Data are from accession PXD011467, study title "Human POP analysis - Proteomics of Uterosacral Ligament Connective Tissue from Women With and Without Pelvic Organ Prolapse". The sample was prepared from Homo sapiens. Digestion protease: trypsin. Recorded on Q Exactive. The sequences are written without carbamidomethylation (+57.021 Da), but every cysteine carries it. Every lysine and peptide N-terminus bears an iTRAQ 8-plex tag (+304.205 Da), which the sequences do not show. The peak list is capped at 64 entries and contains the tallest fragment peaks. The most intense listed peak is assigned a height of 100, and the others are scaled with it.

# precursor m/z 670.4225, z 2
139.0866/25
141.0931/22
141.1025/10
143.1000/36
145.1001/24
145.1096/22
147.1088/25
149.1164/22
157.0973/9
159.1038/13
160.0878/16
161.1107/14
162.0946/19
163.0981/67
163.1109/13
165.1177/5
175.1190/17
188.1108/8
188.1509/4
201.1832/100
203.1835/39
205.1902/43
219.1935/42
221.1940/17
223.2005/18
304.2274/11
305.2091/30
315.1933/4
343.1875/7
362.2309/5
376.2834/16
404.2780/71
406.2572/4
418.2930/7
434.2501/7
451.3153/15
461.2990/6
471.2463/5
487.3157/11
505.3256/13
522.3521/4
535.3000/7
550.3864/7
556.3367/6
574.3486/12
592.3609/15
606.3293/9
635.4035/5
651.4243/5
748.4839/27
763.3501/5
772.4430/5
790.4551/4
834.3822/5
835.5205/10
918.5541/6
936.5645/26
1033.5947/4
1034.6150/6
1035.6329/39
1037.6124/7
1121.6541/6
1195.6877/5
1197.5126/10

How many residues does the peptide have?
7 residues.

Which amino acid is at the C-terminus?
Valine, i.e. V.

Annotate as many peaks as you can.
550.3864 y2+ +KV, 651.4243 y3+ +T, 748.4839 y4+ +P, 835.5205 y5+ +S, 936.5645 y6+ +T, 404.2780 b1+ +V, 505.3256 b2+ +T, 592.3609 b3+ +S, 790.4551 b5+ +PT, 918.5541 y6-H2O+, 487.3157 b2-H2O+, 574.3486 b3-H2O+, 772.4430 b5-H2O+, 376.2834 a1+, 305.2091 tag ion

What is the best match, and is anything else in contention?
{"VTSPTKV": 0.95}